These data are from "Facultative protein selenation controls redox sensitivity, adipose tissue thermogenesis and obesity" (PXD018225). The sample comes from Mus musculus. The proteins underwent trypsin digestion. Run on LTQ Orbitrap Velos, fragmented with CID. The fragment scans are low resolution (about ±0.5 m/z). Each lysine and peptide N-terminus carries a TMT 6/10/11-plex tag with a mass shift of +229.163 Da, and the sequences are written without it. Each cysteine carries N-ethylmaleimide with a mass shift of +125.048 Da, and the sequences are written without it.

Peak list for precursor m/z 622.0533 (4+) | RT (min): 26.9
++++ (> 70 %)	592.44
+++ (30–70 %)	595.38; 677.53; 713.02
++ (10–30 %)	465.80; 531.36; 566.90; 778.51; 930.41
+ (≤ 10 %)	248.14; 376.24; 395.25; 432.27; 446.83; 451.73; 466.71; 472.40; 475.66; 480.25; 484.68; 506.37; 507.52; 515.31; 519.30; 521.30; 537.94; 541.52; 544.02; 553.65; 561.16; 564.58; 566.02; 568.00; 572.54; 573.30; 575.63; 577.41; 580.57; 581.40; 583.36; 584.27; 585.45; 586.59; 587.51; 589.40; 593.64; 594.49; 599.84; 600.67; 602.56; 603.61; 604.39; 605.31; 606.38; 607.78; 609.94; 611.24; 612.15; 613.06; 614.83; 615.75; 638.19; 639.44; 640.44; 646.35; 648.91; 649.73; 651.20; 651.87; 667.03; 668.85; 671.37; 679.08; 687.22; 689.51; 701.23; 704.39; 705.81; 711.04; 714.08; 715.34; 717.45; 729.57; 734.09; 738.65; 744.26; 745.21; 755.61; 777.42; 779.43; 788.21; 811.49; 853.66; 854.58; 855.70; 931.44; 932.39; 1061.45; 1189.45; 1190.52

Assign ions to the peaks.
y12++: 592.44
y14++: 677.53
y15++: 713.02
b9++: 595.38
b6: 930.41
b7++: 531.36
b8++: 566.90
b6++: 465.80
y16++: 778.51
b10++: 651.87
b5: 744.26
b9: 1189.45
y13++: 648.91
b6 isotope: 931.44
b4: 687.22
b7: 1061.45
b9 isotope: 1190.52
b5 isotope: 745.21

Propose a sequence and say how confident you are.
GTCAGWMAGIPGHPGHNGTPGR
Match confidence: near certain
Also possible: none in contention

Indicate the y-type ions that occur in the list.
y12, y13, y14, y15 and y16.

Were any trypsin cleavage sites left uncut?
Zero.

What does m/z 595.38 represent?
The identity of the m/z 595.38 peak is b9++: the first 9 residues (GTCAGWMAG), charge 2+.

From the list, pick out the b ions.
b4, b5, b6, b7, b8, b9 and b10.